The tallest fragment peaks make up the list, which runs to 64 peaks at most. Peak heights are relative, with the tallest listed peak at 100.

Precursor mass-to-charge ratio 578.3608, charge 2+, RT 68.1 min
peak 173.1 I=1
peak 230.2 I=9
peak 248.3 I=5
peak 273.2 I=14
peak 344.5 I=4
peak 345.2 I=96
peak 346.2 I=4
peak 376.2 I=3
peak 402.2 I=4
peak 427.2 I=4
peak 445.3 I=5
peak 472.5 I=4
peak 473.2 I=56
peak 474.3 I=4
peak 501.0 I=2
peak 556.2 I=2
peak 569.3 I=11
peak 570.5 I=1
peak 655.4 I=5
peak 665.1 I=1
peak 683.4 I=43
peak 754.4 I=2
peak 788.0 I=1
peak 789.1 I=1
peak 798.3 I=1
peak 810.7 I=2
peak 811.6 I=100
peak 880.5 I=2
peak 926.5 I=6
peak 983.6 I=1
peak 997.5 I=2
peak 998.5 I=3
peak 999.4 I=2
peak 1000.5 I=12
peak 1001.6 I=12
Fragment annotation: {"376.2": "y1", "683.4": "y4", "811.6": "y6", "345.2": "b1", "445.3": "a3", "655.4": "a5", "473.2": "b3 or y2", "569.3": "p-H2O++"}
Suggested sequence: [TMT6plex]-DAGLPPK[TMT6plex] (confidence 70%) / [TMT6plex]-DGALPPK[TMT6plex] (confidence 15%)
These differ by one swap of neighbours.

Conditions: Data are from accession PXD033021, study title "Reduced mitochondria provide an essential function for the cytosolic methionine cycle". Organism(s): Paratrimastix pyriformis. The sample: material: cells; tmt channels: differential centrifugation subcellular fractions (LOPIT). Digestion protease: trypsin. The instrument in this experiment was Orbitrap Fusion; ions were fragmented by CID. Fragment tolerance: 0.5 m/z.